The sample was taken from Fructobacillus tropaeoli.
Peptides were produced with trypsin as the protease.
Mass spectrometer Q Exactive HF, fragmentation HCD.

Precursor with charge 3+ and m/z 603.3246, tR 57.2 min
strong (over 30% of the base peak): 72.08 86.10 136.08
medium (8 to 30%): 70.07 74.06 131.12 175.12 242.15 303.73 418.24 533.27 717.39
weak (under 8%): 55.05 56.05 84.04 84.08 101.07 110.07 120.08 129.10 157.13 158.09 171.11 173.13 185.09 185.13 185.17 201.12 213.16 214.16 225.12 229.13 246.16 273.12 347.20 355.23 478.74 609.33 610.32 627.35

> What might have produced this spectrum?
LQLGNTYTTVLADATAR
Match probability: 99%
Next best: none

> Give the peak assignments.
imm. L/I at 86.10 | imm. V at 72.08 | imm. Y at 136.08 | y4 at 418.24 | b2 at 242.15 | y5 at 533.27 | y7 at 717.39 | imm. T at 74.06 | y1 at 175.12 | b2-NH3 at 225.12 | int(TV-CO) at 173.13 | y3 at 347.20 | b6 at 627.35 | int(LA-CO) at 157.13 | int(VL-CO) at 185.17 | int(LA) at 185.13 | b3 at 355.23 | y2-NH3 at 229.13 | int(VL) at 213.16 | y1-NH3 at 158.09 | imm. Q at 101.07 | y2 at 246.16 | int(TV) at 201.12 | int(GNT) at 273.12 | int(LG) at 171.11 | b6-H2O at 609.33 | a2 at 214.16 | imm. Q-NH3 at 84.04 | b6-NH3 at 610.32

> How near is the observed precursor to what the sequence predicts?
Calculation gives m/z 603.3231, hence an error of +2.4 ppm.

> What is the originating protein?
Methionine--tRNA ligase (metG, A0A3F3HG39), residues 20 to 36.